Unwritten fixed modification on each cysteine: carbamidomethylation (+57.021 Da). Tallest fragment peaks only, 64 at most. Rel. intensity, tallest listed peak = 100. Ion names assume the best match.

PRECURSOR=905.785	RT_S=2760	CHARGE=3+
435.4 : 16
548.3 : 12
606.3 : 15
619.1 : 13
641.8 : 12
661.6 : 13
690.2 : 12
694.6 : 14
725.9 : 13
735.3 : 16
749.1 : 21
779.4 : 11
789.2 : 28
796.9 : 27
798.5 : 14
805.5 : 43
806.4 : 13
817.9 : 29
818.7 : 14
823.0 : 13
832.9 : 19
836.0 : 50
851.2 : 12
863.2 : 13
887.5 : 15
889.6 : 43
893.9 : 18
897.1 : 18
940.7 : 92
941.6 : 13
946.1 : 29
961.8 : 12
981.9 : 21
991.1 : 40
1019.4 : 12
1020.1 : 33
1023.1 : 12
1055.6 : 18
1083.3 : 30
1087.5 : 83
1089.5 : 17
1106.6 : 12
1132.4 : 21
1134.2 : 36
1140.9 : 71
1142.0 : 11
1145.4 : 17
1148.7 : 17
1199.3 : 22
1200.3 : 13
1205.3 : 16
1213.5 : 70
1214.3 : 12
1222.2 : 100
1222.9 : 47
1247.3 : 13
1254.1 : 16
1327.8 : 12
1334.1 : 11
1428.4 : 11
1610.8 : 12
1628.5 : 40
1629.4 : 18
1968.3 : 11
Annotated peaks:
| m/z | ion |
|---|---|
| 725.9 | y13^2 |
| 735.3 | y6 or b8 |
| 789.2 | y7-17 |
| 805.5 | b16-18^2 |
| 836.0 | b9 |
| 863.2 | y15^2 or b17^2 |
| 889.6 | b18-18^2 |
| 940.7 | y17^2 |
| 981.9 | b20-18^2 or y18-18^2 |
| 991.1 | b20^2 or y18^2 |
| 1019.4 | y19^2 |
| 1055.6 | b21^2 |
| 1083.3 | y21^2 |
| 1087.5 | y10 |
| 1134.2 | y22^2 |
| 1140.9 | b23^2 |
| 1213.5 | b24-18^2 |
| 1222.2 | b24^2 |
| 1247.3 | b13-18 |
| 1428.4 | b14 |
| 1628.5 | b16 |
| 1629.4 | b16+i |
Possible identities:
* STFITGAGTPGQFYSLPALAENGYPR [almost certain]
Mods: none
Formula: C124H183N31O38
Calculated mass: 2714.3340 Da
Share of listed intensity explained: 55%
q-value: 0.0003
Protein: Aconitate hydratase (Amuc_0904, B2UQK1)
Residues: 7-32
Organism: Akkermansia muciniphila
Observed mass: 2714.333 Da

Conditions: Organism of origin: Akkermansia muciniphila ATCC BAA-835. Sample conditions: strain: Muc T (ATCC BAA-835); material: cells; genotype: wild type; medium: basal medium with 0.5% purified mucin; time: 15 h. The peptides come from proteins digested with trypsin. Which instrument and fragmentation? LTQ Orbitrap and CID. Low-resolution MS/MS; allow 0.5 m/z on fragment masses.